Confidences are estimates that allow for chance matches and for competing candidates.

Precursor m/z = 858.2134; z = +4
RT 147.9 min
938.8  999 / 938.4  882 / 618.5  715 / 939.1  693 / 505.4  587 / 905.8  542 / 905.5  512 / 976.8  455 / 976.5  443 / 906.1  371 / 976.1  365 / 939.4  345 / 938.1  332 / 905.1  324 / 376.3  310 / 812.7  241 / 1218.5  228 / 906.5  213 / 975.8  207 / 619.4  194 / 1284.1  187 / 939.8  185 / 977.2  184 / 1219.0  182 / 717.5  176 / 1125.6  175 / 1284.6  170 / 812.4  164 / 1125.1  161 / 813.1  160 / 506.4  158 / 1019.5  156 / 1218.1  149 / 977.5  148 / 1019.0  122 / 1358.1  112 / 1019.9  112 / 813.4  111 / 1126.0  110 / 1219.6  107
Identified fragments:
376.3: y(1) +K[TMT6plex]
505.4: y(2) +E
618.5: y(3) +L
717.5: y(4) +V
1125.1: b(18)^2
1218.5: b(20)^2 +GE
1284.1: b(21)^2 +M
506.4: y(2)+i
619.4: y(3)+i
Peptide call: [TMT6plex]-SIIVTSGPWVAFEQSNFRGEMFVLEK[TMT6plex] (probable)
Modifications: a TMT 6/10/11-plex tag on the N-terminus and a TMT 6/10/11-plex tag on K26 | Precursor error: +1.1 ppm | Share of listed intensity explained: 23% | Bonds covered: 7 of 25 | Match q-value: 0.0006 | Source protein: Beta-crystallin B1 (CRYBB1, P07318) | Location: 94-119 | Measured neutral mass: 3428.824 Da

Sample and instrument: Species in the dataset: Homo sapiens and Bos taurus. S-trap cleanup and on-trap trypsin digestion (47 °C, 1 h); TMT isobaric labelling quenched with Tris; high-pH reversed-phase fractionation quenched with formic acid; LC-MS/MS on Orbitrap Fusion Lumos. Sample conditions: material: eye lens; extract: tryptic peptides, high-pH reversed-phase fraction; fraction: 4. The digest was prepared with trypsin. Precursors were fragmented using CID; instrument: Orbitrap Fusion Lumos. Low-resolution MS/MS; allow 0.5 m/z on fragment masses.